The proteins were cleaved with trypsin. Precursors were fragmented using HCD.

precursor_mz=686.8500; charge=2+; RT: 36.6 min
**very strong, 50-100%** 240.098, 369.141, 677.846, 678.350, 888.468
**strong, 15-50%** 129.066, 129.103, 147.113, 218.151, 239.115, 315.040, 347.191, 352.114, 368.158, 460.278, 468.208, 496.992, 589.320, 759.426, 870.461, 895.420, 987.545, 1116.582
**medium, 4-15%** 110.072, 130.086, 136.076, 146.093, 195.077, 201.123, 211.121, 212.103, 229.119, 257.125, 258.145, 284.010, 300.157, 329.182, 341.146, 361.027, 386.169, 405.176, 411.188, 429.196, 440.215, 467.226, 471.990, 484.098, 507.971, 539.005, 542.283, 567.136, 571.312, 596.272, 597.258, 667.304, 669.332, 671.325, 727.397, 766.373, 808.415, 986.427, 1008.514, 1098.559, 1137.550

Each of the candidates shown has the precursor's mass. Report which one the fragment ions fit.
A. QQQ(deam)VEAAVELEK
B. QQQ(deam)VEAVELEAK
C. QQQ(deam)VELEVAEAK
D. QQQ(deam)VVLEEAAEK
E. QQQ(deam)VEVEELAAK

The answer is B.

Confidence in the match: 0.99
Fragment matches:
mz,ion
129.10,y1-H2O
130.09,y1-NH3
147.11,y1
201.12,y2-NH3
218.15,y2
229.12,internal-Q(deam)V
239.12,b2-H2O
240.10,b2-NH3
257.13,b2
300.16,internal-VEA
329.18,y3-H2O
347.19,y3
368.16,b3-H2O
369.14,b3-NH3
386.17,b3
429.20,internal-Q(deam)VEA
460.28,y4
467.23,b4-H2O
468.21,b4-NH3
571.31,y5-H2O
589.32,y5
596.27,b5-H2O
597.26,b5-NH3
667.30,b6-H2O
677.85,precursor-H2O²⁺
678.35,precursor-H2O²⁺ iso1
759.43,y7
766.37,b7-H2O
870.46,y8-H2O
888.47,y8
895.42,b8-H2O
987.55,y9
1116.58,y10
1137.55,b10-H2O